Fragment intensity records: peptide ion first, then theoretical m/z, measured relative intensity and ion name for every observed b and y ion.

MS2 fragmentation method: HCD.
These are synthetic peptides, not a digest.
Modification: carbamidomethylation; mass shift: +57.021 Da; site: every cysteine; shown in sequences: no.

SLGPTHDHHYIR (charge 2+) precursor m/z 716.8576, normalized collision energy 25
-----
1258.60  13.0 (b11)
1145.51  6.0 (b10)
1078.52  5.0 (y8)
977.47  10.0 (y7)
845.39  10.0 (b8)
840.41  15.0 (y6)
725.38  33.0 (y5)
673.34  6.0 (y11 2+)
616.80  100.0 (y10 2+)
593.30  9.0 (b6)
588.29  32.0 (y9 2+)
489.24  8.0 (y7 2+)
451.27  12.0 (y3)
288.20  7.0 (y2)
201.12  5.0 (b2)
175.12  20.0 (y1)
-----

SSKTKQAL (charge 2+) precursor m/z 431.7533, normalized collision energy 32
-----
731.40  18.0 (b7)
688.44  81.0 (y6)
660.37  26.0 (b6)
560.34  86.0 (y5)
532.31  32.0 (b5)
459.29  27.0 (y4)
404.21  30.0 (b4)
388.24  45.0 (y7 2+)
366.21  56.0 (b7 2+)
344.72  53.0 (y6 2+)
331.20  27.0 (y3)
330.69  31.0 (b6 2+)
303.17  26.0 (b3)
230.15  50.0 (y4 2+)
203.14  76.0 (y2)
175.07  60.0 (b2)
132.10  100.0 (y1)
-----

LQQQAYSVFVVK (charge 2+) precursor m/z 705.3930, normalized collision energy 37
-----
1168.64  14.3 (y10)
1040.58  11.9 (y9)
912.52  40.5 (y8)
841.48  38.1 (y7)
678.42  45.2 (y6)
591.39  23.8 (y5)
569.30  4.8 (b5)
498.27  4.8 (b4)
492.32  66.7 (y4)
370.21  19.0 (b3)
345.25  31.0 (y3)
246.18  59.5 (y2)
242.15  100.0 (b2)
147.11  78.6 (y1)
-----

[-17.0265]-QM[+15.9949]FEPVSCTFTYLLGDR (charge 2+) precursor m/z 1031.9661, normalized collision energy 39
-----
1528.75  46.0 (y13)
1431.69  6.0 (y12)
1332.63  60.0 (y11)
1245.59  21.0 (y10)
1085.56  17.0 (y9)
984.51  17.0 (y8)
837.45  19.0 (y7)
736.40  19.0 (y6)
731.31  3.0 (b6)
573.34  23.0 (y5)
535.19  11.0 (b4)
460.25  25.0 (y4)
406.14  41.0 (b3)
347.17  35.0 (y3)
290.15  4.0 (y2)
259.07  100.0 (b2)
175.12  48.0 (y1)
-----

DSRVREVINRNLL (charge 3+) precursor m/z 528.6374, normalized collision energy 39
-----
970.57  13.8 (y8)
841.53  44.8 (y7)
742.46  72.4 (y6)
629.37  100.0 (y5)
613.37  48.3 (y10 2+)
563.84  20.7 (y9 2+)
535.29  31.0 (b9 2+)
515.33  10.3 (y4)
478.27  24.1 (b8 2+)
458.24  6.9 (b4)
421.73  20.7 (b7 2+)
372.19  31.0 (b6 2+)
359.17  13.8 (b3)
307.67  27.6 (b5 2+)
245.19  17.2 (y2)
203.07  10.3 (b2)
132.10  68.9 (y1)
-----

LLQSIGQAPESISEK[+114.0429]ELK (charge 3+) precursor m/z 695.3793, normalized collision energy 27
-----
1344.70  14.0 (y11)
1273.66  62.0 (y10)
1176.61  9.0 (y9)
1047.57  28.0 (y8)
986.02  9.0 (y17 2+)
960.54  14.0 (y7)
929.48  32.0 (y16 2+)
865.45  38.0 (y15 2+)
848.45  28.0 (b15 2+)
847.45  69.0 (y6)
821.94  19.0 (y14 2+)
811.47  10.0 (b8)
765.39  56.0 (y13 2+)
760.42  14.0 (y5)
672.85  33.0 (y11 2+)
637.34  100.0 (y10 2+)
631.38  8.0 (y4)
524.29  7.0 (y8 2+)
442.27  11.0 (b4)
389.24  8.0 (y3)
355.23  18.0 (b3)
260.20  12.0 (y2)
227.18  26.0 (b2)
147.11  22.0 (y1)
-----

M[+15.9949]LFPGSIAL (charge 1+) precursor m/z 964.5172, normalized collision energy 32
-----
762.39  5.0 (b7)
704.40  16.0 (y7)
649.30  4.0 (b6)
562.27  4.0 (b5)
557.33  100.0 (y6)
408.20  80.0 (b3)
261.13  39.0 (b2)
-----

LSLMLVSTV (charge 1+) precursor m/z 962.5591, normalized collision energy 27
-----
845.48  14.0 (b8)
744.43  29.0 (b7)
657.40  83.0 (b6)
558.33  72.0 (b5)
518.32  15.0 (y5)
445.25  100.0 (b4)
405.23  7.0 (y4)
314.21  28.0 (b3)
306.17  11.0 (y3)
219.13  6.0 (y2)
-----

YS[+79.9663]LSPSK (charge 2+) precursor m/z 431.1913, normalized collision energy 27
-----
698.31  33.0 (y6)
531.31  33.0 (y5)
418.23  54.0 (y4)
331.20  100.0 (y3)
331.07  14.0 (b2)
234.14  13.0 (y2)
147.11  24.0 (y1)
-----

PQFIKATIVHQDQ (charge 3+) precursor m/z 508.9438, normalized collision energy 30
-----
1039.55  7.8 (y9)
998.60  9.4 (b9)
911.46  12.5 (y8)
840.42  20.3 (y7)
739.37  17.2 (y6)
714.39  17.2 (y12 2+)
689.88  34.4 (b12 2+)
650.36  34.4 (y11 2+)
632.36  23.4 (b11 2+)
626.29  31.2 (y5)
614.37  12.5 (b5)
568.33  31.2 (b10 2+)
527.22  34.4 (y4)
486.27  37.5 (b4)
450.27  7.8 (b8 2+)
393.73  14.1 (b7 2+)
390.16  14.1 (y3)
373.19  75.0 (b3)
343.21  26.6 (b6 2+)
307.69  4.7 (b5 2+)
262.10  10.9 (y2)
226.12  100.0 (b2)
147.08  96.9 (y1)
-----

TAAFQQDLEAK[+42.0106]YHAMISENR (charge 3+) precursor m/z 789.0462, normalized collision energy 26
-----
1490.71  2.0 (y12)
1361.66  6.0 (y11)
1290.63  6.0 (y10)
1120.52  19.0 (y9)
1097.02  32.0 (y18 2+)
1061.50  52.0 (y17 2+)
987.97  59.0 (y16 2+)
957.46  30.0 (y8)
923.94  100.0 (y15 2+)
875.43  2.0 (b8)
859.91  80.0 (y14 2+)
820.40  21.0 (y7)
802.40  43.0 (y13 2+)
762.34  3.0 (b7)
749.36  15.0 (y6)
745.86  39.0 (y12 2+)
681.34  33.0 (y11 2+)
647.31  7.0 (b6)
645.82  19.0 (y10 2+)
618.32  10.0 (y5)
560.76  3.0 (y9 2+)
519.26  8.0 (b5)
505.24  16.0 (y4)
479.23  7.0 (y8 2+)
418.20  2.0 (y3)
391.20  19.0 (b4)
289.16  11.0 (y2)
244.13  66.0 (b3)
175.12  3.0 (y1)
173.09  53.0 (b2)
-----

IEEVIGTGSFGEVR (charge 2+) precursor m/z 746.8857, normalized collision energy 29
-----
1379.68  2.0 (y13)
1250.64  11.0 (y12)
1121.59  12.0 (y11)
1022.53  54.0 (y10)
909.44  100.0 (y9)
852.42  17.0 (y8)
751.37  24.0 (y7)
694.35  6.0 (y6)
641.35  1.0 (b6)
607.32  4.0 (y5)
584.33  3.0 (b5)
511.77  2.0 (y10 2+)
471.24  36.0 (b4)
460.25  5.0 (y4)
372.18  60.0 (b3)
274.19  8.0 (y2)
243.13  42.0 (b2)
175.12  5.0 (y1)
-----

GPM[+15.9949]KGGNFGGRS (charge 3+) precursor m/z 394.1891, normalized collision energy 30
-----
751.35  14.0 (y8)
694.33  2.0 (y7)
658.30  5.0 (b7)
544.25  11.0 (b6)
523.26  37.0 (y5)
513.74  10.0 (y10 2+)
487.23  5.0 (b5)
440.23  5.0 (y9 2+)
376.19  100.0 (y4)
319.17  15.0 (y3)
262.13  7.0 (y5 2+)
188.60  2.0 (y4 2+)
155.08  6.0 (b2)
-----